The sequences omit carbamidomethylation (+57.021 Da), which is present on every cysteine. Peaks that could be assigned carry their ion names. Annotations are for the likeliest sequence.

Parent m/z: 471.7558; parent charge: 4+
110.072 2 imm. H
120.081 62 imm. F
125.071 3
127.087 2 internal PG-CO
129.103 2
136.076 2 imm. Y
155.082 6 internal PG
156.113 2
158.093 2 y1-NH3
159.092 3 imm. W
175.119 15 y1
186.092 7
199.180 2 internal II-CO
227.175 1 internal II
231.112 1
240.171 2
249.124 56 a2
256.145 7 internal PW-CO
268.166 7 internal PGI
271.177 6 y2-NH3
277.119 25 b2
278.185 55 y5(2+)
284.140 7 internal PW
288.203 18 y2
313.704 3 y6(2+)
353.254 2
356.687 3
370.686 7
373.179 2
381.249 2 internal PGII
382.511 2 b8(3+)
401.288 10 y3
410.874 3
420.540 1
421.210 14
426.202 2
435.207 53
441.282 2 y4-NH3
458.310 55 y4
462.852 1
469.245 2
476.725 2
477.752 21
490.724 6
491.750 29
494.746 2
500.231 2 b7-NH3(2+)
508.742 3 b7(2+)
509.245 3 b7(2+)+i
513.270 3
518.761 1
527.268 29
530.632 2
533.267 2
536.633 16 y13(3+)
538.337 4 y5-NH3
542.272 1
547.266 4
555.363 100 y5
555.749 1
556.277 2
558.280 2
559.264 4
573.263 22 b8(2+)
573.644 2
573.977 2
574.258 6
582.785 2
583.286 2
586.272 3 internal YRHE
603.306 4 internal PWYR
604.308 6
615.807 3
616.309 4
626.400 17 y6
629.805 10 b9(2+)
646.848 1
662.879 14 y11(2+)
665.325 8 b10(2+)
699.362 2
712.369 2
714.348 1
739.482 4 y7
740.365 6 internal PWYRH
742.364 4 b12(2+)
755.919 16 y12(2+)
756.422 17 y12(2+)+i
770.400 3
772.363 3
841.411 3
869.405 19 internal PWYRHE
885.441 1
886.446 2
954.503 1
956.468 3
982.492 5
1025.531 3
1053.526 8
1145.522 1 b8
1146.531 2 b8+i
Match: FEPWYRHEIAPGIIR - 99%
Mods: none
Theoretical neutral mass: 1882.9842 Da
Bonds covered: 11 of 14
Species: Homo sapiens

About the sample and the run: Species sampled: Homo sapiens. Protein digestion was performed with trypsin. Fragmentation mode: HCD.